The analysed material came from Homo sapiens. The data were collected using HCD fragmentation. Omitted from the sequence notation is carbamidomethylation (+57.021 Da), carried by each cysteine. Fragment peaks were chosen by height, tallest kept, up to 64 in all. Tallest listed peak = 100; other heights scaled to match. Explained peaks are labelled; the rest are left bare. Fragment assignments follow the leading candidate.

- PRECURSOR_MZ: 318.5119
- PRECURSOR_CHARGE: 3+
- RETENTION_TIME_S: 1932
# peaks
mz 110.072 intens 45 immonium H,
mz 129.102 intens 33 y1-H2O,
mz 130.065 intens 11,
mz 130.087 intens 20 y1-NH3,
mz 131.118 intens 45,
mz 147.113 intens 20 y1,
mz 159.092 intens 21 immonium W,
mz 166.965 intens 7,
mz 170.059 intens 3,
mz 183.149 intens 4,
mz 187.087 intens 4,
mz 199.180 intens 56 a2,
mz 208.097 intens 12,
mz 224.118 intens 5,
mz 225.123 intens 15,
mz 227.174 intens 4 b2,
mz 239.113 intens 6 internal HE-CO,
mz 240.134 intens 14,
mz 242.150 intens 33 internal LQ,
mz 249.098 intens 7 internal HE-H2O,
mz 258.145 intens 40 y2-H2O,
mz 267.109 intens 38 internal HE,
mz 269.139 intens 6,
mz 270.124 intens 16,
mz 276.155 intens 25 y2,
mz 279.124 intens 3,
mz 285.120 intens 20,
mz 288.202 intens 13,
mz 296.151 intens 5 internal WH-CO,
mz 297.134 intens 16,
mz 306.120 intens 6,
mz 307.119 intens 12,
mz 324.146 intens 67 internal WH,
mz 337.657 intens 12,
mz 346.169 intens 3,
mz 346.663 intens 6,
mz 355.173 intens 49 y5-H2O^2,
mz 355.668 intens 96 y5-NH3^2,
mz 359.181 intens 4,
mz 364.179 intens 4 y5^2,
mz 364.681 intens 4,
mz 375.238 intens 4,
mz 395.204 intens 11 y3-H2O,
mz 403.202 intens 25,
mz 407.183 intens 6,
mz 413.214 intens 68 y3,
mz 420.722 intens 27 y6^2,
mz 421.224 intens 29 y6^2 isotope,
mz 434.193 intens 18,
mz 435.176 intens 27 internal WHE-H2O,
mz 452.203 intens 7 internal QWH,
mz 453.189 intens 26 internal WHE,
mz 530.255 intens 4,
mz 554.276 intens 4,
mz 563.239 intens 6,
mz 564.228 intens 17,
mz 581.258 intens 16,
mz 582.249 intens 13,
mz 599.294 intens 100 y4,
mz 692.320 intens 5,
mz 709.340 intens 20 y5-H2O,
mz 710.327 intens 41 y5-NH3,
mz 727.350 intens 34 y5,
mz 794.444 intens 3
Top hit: LLQWHEK
Est. probability: 99%
Modified residues: none
Monoisotopic mass: 952.5131 Da
Mass error: +0.9 ppm
Share of listed intensity explained: 73%